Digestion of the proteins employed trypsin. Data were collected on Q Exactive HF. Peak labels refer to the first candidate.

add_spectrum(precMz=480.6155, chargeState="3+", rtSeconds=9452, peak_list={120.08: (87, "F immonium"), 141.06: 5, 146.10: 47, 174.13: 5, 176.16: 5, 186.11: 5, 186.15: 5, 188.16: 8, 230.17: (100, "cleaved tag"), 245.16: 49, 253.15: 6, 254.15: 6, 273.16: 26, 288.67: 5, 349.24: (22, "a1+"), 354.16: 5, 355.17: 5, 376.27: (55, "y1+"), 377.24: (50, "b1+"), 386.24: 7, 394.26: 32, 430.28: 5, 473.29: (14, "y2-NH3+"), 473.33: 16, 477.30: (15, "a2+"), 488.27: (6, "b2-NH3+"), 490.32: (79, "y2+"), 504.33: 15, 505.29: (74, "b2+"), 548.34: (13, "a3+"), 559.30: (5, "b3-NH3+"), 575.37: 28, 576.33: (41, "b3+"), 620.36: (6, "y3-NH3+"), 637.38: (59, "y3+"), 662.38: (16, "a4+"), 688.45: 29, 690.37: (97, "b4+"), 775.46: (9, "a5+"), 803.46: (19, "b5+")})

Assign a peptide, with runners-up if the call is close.
(+229.16)-FQANIFNK(+229.16), confident, 99%

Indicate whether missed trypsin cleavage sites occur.
No site was missed.

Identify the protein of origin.
Myosin phosphatase Rho-interacting protein (Mprip, P97434, Mus musculus), residues 12 to 19; it is shared, with other genes numbering 2.